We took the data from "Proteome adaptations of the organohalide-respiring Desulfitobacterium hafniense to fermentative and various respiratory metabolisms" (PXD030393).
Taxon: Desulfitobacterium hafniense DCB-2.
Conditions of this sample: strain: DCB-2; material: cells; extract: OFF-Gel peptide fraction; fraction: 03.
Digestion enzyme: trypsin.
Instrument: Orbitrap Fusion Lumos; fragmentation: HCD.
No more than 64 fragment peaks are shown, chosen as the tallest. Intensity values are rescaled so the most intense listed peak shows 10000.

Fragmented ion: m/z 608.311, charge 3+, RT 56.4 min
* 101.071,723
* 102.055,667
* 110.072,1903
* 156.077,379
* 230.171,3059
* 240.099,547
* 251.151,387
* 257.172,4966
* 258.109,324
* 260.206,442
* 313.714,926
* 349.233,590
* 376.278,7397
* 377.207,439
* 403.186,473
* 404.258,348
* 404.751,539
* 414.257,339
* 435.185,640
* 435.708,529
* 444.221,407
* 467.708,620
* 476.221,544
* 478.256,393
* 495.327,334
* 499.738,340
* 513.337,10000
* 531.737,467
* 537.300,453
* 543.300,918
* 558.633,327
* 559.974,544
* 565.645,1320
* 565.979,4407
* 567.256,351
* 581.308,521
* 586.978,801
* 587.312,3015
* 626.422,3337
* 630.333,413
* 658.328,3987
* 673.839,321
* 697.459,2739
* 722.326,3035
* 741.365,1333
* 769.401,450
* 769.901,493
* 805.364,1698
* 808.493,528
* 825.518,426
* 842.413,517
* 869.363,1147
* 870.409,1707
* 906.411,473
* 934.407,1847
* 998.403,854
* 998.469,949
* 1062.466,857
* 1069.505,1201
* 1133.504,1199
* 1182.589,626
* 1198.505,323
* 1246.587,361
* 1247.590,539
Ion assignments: 101.071 [Q immonium] | 102.055 [E immonium] | 110.072 [H immonium] | 230.171 [whole tag] | 240.099 [int(EQ-H2O)] | 251.151 [int(LH)] | 257.172 [y2++] | 258.109 [int(EQ)] | 313.714 [y3++] | 349.233 [y4++] | 376.278 [y1] | 377.207 [b1] | 404.751 [y5-NH3++] | 414.257 [b2-CH4SO] | 478.256 [b2] | 495.327 [y2-H2O] | 513.337 [y2] | 543.300 [b3-CH4SO] | 586.978 [precursor-CH4SO+++] | 626.422 [y3] | 658.328 [b4-CH4SO] | 697.459 [y4] | 722.326 [b4] | 805.364 [b5-CH4SO] | 808.493 [y5-NH3] | 825.518 [y5] | 869.363 [b5] | 934.407 [b6-CH4SO] | 998.403 [b6] | 1062.466 [b7-CH4SO] | 1133.504 [b8-CH4SO] | 1246.587 [b9-CH4SO] | 1247.590 [b9-CH4SO isotope]
Peptide: (tmt)-M(ox)TEDM(ox)EQALHK(tmt)
Confidence: confident, 99%
Calculated monoisotopic mass: 1821.9007 Da; Explained intensity: 70%; Bonds covered: 9 of 10; From protein: Methyl-accepting chemotaxis sensory transducer with Cache sensor (Dhaf_0079, B8FY43); Location: 575-585; Taxon: Desulfitobacterium hafniense; Neutral mass: 1821.911 Da; Order taken from the database: E3-D4